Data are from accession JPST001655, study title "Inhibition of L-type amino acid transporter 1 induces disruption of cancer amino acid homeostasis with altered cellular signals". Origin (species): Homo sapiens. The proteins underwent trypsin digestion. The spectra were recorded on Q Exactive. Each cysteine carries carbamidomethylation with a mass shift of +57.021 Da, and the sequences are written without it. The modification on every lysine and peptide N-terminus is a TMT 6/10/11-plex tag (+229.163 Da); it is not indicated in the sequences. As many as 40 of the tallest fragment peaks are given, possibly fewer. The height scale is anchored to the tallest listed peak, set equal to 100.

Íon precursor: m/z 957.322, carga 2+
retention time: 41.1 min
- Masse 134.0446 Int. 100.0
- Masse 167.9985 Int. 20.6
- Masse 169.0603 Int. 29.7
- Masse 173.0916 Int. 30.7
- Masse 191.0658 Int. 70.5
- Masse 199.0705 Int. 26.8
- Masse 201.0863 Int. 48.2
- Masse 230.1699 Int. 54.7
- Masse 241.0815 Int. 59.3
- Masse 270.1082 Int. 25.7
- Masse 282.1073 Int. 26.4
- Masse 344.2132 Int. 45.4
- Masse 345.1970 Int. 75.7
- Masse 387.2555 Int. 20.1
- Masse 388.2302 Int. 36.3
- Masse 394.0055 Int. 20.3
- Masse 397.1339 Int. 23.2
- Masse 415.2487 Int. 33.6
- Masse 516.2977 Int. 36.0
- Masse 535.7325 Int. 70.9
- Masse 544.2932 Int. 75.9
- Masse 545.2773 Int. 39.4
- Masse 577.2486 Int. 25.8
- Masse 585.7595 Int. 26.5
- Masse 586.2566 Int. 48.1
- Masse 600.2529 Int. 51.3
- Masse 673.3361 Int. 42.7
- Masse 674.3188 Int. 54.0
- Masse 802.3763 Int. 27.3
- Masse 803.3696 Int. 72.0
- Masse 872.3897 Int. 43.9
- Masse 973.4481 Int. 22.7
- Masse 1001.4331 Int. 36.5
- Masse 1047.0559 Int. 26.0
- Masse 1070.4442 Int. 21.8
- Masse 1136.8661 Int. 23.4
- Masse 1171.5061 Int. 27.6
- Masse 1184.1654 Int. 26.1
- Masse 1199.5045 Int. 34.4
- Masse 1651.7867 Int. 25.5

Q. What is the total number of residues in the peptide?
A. It has 14 residues.

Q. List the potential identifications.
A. NAEEES(ph)ES(ph)EAEEGD
Assignment confidence: confident

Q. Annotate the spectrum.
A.
  134.0446 y1+ +D
  191.0658 y2+ +G
  344.2132 b1+ +N
  415.2487 b2+ +A
  544.2932 b3+ +E
  673.3361 b4+ +E
  802.3763 b5+ +E
  387.2555 a2+
  516.2977 a3+
  230.1699 intact tag

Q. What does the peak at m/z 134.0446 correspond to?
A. Identity of m/z 134.0446: y1+ - the last residue (D), charge 1+.